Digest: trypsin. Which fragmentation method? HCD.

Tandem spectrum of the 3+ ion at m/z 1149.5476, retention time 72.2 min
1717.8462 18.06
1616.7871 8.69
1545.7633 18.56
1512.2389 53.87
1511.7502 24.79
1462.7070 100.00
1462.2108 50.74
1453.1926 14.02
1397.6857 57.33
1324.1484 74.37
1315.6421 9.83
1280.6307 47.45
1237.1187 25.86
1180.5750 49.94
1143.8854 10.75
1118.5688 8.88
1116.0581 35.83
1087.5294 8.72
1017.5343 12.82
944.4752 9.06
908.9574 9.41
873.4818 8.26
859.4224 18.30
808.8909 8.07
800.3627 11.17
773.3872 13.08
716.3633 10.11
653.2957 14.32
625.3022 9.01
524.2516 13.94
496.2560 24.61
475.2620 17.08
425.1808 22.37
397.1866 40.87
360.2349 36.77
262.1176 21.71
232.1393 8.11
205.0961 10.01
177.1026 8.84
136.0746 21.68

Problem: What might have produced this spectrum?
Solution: {"GFGYVEFSSIEGSQAAVTAGGPESTGSGVEIDGRK": "99%"}

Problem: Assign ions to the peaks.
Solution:
- 136.07: immonium Y
- 177.10: a(2)
- 205.10: b(2)
- 262.12: b(3)
- 360.23: y(3)
- 397.19: a(4)
- 425.18: b(4)
- 475.26: y(4)
- 496.26: a(5)
- 524.25: b(5)
- 625.30: a(6)
- 653.30: b(6)
- 716.36: y(14)(2+)
- 773.39: y(16)(2+)
- 800.36: b(7)
- 808.89: y(17)(2+)
- 859.42: y(18)(2+)
- 873.48: y(8)
- 908.96: y(19)(2+)
- 944.48: y(20)(2+)
- 1017.53: y(10)
- 1087.53: b(10)
- 1116.06: y(24)(2+)
- 1118.57: y(11)
- 1143.89: p-17(3+)
- 1180.58: y(25)(2+)
- 1237.12: y(26)(2+)
- 1280.63: y(27)(2+)
- 1315.64: y(28)-17(2+)
- 1324.15: y(28)(2+)
- 1397.69: y(29)(2+)
- 1453.19: y(30)-18(2+)
- 1462.21: y(30)(2+)
- 1462.71: y(30)(2+)+i
- 1511.75: y(31)(2+)
- 1512.24: y(31)(2+)+i
- 1545.76: y(16)
- 1616.79: y(17)
- 1717.85: y(18)